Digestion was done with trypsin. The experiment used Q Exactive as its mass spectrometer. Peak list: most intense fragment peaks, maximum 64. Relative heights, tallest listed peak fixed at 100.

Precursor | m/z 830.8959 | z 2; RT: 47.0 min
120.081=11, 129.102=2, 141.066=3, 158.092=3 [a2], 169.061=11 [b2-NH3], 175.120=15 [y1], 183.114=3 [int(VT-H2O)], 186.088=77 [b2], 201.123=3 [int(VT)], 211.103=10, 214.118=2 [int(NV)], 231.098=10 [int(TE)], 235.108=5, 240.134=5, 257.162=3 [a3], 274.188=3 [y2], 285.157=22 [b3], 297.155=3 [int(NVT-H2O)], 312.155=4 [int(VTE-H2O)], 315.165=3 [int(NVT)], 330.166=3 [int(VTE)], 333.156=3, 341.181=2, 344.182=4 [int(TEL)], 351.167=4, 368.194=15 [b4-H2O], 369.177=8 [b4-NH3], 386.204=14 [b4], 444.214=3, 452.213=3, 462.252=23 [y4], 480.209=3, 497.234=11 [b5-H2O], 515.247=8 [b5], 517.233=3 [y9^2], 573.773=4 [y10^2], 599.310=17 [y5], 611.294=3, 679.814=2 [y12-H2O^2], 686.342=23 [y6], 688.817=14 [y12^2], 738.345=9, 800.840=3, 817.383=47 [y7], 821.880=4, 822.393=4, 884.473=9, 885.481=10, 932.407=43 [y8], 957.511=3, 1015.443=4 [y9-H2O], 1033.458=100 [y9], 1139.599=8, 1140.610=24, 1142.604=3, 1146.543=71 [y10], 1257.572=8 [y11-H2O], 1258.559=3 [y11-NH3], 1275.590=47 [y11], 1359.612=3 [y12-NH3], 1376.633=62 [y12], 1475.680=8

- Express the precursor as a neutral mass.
  It is 1659.777 Da, since (m/z − 1.00728) × 2 gives that value.

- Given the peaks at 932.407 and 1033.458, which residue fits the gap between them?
  gap=101.051; residue=threonine (T); residue mass=101.048

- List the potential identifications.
  1. ANVTELTDMSHGMVR (99%)

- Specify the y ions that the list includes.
  y1, y2, y4, y5, y6, y7, y8, y9, y10, y11 and y12.

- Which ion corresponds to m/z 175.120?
  You are looking at y1 at m/z 175.120, which corresponds to the last residue (R), charge 1+.

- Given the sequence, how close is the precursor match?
  Taking 830.8927 as the calculated m/z, the error equals +3.8 ppm.